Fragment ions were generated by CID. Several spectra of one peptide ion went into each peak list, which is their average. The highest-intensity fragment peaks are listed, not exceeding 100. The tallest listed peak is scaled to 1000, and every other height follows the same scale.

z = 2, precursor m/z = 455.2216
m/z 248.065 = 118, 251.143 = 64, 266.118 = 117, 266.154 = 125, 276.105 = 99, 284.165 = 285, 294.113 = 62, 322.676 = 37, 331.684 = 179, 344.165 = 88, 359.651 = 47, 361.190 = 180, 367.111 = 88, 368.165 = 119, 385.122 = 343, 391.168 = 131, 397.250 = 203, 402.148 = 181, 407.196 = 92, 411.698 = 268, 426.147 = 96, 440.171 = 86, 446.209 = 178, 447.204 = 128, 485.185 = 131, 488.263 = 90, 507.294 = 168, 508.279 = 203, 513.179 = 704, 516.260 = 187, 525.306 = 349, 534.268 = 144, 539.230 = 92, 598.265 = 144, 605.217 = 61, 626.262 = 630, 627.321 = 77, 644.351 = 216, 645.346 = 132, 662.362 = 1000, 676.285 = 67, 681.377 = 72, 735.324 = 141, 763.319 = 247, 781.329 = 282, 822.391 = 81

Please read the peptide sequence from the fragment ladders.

The 2+ precursor ion, m/z 455.2216, has neutral mass 908.429 Da.

y ions, from the C-terminus, starting at water plus a proton (19.018):
y2 284.165: +265.147 = a gap (could be H + K, in either order)
y3 397.250: +113.085 = L/I
y4 525.306: +128.056 = Q
y5 662.362: +137.056 = H
y? 822.391: +160.029 = a gap (could be C + G, in either order)
Going from the last y ion to the whole peptide (MH+): 87.04 = S

From a start of one proton (1.007), the b ions read from the N-terminal end:
b? 248.065: +247.058 = residues left unassigned
b? 385.122: +137.057 = H
b? 513.179: +128.057 = Q
b? 626.262: +113.083 = L/I
b? 763.319: +137.057 = H
Remaining mass between the last b ion and MH+ - H2O: 128.11 = K

Putting the steps together: S{160.029}HQLHK. This is not a full sequence. Mass does not tell L from I, so L stands for either.

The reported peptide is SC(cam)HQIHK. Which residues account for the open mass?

C(cam) accounts for the 160.029 gap (calc. 160.031).
Whole peptide: calculated 908.429 Da, measured 908.429.

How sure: 99%
Ions assigned: 248.065 b2, 251.143 IH internal, 266.118 HQ internal, 266.154 y2-18, 284.165 y2, 331.684 y5(2+), 367.111 b3-18, 385.122 b3, 397.250 y3, 411.698 y6(2+), 426.147 C(cam)HQ internal, 446.209 parent-18(2+), 485.185 a4, 507.294 y4-18, 508.279 y4-17, 513.179 b4, 516.260 HQIH internal, 525.306 y4, 539.230 C(cam)HQI internal, 598.265 a5, 626.262 b5, 662.362 y5, 735.324 a6, 763.319 b6, 822.391 y6